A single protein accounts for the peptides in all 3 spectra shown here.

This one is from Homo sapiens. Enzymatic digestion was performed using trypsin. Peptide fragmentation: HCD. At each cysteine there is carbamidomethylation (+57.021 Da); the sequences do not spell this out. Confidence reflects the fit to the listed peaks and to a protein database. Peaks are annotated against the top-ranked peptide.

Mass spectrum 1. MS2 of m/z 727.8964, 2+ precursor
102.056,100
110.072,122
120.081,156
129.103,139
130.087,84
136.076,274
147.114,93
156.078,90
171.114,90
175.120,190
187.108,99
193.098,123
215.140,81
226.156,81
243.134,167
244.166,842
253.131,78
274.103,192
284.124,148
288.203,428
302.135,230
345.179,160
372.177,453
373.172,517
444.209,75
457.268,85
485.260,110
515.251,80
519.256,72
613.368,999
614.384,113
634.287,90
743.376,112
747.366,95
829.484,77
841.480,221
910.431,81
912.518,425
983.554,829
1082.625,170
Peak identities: {"171.114": "internal AV", "175.120": "y1", "187.108": "b2", "274.103": "internal SDA", "284.124": "b3-H2O", "288.203": "y2", "302.135": "b3", "345.179": "a4", "373.172": "b4", "613.368": "y5", "841.480": "y7", "912.518": "y8", "983.554": "y9", "1082.625": "y10"}
Top candidate: VSDAVAALDPLDLR
P(correct): 99%
Runners-up: none in contention

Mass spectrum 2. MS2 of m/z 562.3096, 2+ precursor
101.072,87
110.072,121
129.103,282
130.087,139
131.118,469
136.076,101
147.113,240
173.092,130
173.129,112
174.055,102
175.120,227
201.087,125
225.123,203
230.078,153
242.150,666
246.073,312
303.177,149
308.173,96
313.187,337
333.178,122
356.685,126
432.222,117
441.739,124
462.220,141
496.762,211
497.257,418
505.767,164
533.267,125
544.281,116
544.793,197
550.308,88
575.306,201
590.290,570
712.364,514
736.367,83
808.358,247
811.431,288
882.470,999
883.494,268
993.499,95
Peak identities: {"101.072": "Q immonium", "110.072": "H immonium", "129.103": "y1-H2O", "130.087": "y1-NH3", "147.113": "y1", "225.123": "b2-NH3", "242.150": "b2", "308.173": "internal AVH", "313.187": "b3", "333.178": "y3", "356.685": "y6++", "441.739": "y8++", "462.220": "y4", "496.762": "y9-H2O++", "497.257": "y9-NH3++", "505.767": "y9++", "575.306": "y5", "712.364": "y6", "811.431": "y7", "882.470": "y8", "993.499": "y9-NH3"}
Top candidate: LQAVHLEGEK
P(correct): 99%
Runners-up: none in contention

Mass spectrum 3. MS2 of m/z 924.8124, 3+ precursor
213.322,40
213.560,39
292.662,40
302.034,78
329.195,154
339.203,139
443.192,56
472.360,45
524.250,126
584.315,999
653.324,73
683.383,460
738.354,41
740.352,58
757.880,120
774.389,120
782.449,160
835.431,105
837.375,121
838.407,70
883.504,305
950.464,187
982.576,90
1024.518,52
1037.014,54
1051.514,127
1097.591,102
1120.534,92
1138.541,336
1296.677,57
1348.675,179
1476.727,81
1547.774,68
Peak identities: {"292.662": "y6++", "329.195": "y3", "339.203": "internal PIQ", "443.192": "internal QAQD", "524.250": "b5", "584.315": "y6", "653.324": "internal PIQAQD", "683.383": "y7", "774.389": "b15++", "782.449": "y8", "837.375": "b8", "838.407": "b16++", "883.504": "y9", "950.464": "b9", "982.576": "y10", "1024.518": "y20-NH3++", "1037.014": "b20-NH3++", "1051.514": "b10", "1097.591": "y11", "1120.534": "b11-H2O", "1138.541": "b11", "1296.677": "y13", "1348.675": "b13", "1476.727": "b14", "1547.774": "b15"}
Top candidate: HGLSEPSEITSPIQAQDVTVVPSAPGR
P(correct): 99%
Runners-up: none in contention

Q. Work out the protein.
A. Myomesin-2 (MYOM2, P54296).

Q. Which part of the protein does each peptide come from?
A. VSDAVAALDPLDLR (471-484), LQAVHLEGEK (486-495), HGLSEPSEITSPIQAQDVTVVPSAPGR (591-617).

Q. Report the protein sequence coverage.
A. 51 of 1465 residues; coverage 3%.